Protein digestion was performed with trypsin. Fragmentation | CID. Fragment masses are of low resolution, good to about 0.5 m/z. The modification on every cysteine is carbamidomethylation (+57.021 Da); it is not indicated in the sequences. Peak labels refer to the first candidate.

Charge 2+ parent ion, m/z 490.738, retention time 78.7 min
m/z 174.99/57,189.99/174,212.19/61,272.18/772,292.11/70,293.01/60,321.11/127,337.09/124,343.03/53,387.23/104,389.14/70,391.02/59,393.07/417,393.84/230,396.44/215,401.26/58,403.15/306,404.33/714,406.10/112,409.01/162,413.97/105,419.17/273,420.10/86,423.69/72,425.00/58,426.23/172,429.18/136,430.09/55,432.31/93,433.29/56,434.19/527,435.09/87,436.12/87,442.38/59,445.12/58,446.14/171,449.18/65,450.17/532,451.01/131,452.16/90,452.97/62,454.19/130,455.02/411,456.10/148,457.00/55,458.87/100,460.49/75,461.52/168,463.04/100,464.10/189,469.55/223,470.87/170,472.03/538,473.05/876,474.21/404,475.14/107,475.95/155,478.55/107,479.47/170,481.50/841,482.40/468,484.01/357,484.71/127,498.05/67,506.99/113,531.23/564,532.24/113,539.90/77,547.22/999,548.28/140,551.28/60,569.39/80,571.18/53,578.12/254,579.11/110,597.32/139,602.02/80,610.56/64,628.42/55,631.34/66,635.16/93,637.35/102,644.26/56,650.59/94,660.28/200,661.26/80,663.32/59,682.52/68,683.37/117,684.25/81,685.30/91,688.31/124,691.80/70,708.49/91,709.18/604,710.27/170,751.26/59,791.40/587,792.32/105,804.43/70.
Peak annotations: y1 = 174.99, y2 = 272.18, y3 = 403.15, y4 = 474.21, y5 = 531.23, y6 = 644.26, y7 = 791.40, b1 = 189.99, b2 = 337.09, b3 = 450.17, b6 = 709.18, p-H2O 2+ = 481.50, b3 iso1 = 451.01, y4 iso1 = 475.14, y5 iso1 = 532.24, b6 iso1 = 710.27, y7 iso1 = 792.32
Candidates:
- (+42.01)-M(+15.99)FLGAMPR	99%
PTMs: acetylation on the N-terminus and oxidation on M1
Intensity explained: 30%
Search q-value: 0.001
Stretches of unproven order: none